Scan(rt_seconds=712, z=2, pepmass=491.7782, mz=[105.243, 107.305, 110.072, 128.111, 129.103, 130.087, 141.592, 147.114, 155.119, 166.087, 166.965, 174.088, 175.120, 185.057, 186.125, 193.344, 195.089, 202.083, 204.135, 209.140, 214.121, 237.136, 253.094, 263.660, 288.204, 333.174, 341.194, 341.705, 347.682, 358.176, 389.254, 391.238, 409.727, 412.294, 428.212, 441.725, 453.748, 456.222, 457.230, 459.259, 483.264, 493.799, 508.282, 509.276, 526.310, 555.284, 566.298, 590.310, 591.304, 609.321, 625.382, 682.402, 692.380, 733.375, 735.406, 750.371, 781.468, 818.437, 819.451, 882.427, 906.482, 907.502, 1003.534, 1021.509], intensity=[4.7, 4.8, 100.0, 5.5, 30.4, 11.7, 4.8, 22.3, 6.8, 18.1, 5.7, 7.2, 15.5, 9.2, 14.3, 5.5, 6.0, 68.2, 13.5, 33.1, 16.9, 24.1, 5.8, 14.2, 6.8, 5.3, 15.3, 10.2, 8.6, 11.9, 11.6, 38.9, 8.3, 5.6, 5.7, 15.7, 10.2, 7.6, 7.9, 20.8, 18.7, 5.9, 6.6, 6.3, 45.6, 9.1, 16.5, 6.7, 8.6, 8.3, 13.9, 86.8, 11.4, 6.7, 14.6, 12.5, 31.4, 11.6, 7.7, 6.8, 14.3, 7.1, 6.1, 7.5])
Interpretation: SNVGVHTLR [almost certain, 99%]
Modifications: none | Monoisotopic mass: 981.5356 Da | Error: +6.4 ppm | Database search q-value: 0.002 | Precursor neutral mass: 981.542 Da | Specificity: one end was not made by the enzyme
Annotated peaks: {"175.120": "y1+", "288.204": "y2+", "389.254": "y3+", "526.310": "y4+", "263.660": "y4++", "625.382": "y5+", "682.402": "y6+", "341.705": "y6++", "781.468": "y7+", "391.238": "y7++", "202.083": "b2+", "358.176": "b4+", "185.057": "b2-NH3+", "174.088": "a2+", "483.264": "p-NH3++", "186.125": "internal NV-CO", "209.140": "internal VH-CO", "214.121": "internal NV", "237.136": "internal VH", "110.072": "immonium H"}

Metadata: Species sampled: Desulfofundulus sp. TPOSR. Experimental condition: strain: TPOSR (DSM 110707); genome: GCF_011393055.1; material: cells; treatment: lactate (20 mM) as electron donor; time: mid-exponential phase. Proteins were proteolysed with trypsin. Spectra were acquired by HCD fragmentation; the instrument was Orbitrap Exploris 480.